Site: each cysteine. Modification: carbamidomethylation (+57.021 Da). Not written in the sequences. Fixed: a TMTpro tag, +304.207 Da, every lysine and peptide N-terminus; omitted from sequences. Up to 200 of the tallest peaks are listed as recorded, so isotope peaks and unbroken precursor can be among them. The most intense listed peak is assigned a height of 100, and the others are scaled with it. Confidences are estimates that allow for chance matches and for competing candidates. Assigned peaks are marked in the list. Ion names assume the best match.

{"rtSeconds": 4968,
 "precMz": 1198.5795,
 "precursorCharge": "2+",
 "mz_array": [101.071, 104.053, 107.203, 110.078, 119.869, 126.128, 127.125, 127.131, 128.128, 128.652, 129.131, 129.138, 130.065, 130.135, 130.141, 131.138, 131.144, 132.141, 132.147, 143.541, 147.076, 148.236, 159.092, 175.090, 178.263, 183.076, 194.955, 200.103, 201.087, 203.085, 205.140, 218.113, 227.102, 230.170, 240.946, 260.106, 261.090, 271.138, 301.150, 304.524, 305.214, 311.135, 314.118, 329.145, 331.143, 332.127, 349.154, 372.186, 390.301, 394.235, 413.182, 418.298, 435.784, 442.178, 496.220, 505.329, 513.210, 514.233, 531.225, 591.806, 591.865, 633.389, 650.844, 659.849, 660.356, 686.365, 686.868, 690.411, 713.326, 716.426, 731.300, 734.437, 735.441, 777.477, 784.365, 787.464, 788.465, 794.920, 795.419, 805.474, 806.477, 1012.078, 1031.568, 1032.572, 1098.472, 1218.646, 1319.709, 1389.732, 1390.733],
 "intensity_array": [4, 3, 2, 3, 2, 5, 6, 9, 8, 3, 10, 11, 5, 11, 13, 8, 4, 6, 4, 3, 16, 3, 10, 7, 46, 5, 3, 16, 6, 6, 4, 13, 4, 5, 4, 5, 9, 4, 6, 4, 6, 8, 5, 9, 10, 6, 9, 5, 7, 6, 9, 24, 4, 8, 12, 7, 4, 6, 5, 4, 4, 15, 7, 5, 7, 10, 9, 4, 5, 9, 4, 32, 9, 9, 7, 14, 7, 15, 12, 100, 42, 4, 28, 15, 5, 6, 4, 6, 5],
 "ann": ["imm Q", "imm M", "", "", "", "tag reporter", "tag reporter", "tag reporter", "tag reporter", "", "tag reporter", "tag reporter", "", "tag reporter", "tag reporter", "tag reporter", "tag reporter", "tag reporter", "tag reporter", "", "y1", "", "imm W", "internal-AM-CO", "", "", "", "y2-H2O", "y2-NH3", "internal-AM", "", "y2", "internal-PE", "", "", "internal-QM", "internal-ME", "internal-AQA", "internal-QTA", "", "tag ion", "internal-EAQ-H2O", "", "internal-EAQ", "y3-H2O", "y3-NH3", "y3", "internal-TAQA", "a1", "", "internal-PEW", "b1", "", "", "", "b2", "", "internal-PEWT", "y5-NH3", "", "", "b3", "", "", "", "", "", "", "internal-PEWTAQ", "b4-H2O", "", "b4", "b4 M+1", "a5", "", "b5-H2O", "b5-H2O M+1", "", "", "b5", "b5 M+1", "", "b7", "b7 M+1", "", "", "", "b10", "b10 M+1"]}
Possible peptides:
1. ISQTAPEWTAQAMEAQMAQ (very strong)
Modifications: only the fixed ones
Formula: C96[13C]7H163N25[15N]2O34S2
Theoretical neutral mass: 2395.1473 Da
Error: -1.2 ppm
Matched intensity: 72%
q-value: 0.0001
From protein: COP9 signalosome complex subunit 4 (Cops4, O88544)
Organism: Mus musculus
Order not fixed by the main ion series: P6-E7, W8-A10, Q11-Q16

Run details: The sample comes from Mus musculus. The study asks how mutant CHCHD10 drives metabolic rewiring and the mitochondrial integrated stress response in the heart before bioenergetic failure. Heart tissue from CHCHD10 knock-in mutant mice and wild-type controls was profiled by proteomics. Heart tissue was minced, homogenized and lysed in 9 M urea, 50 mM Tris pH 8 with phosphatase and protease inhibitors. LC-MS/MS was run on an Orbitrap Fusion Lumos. Sample conditions: material: heart. Protease used: trypsin. Which instrument and fragmentation? Orbitrap Fusion Lumos and HCD.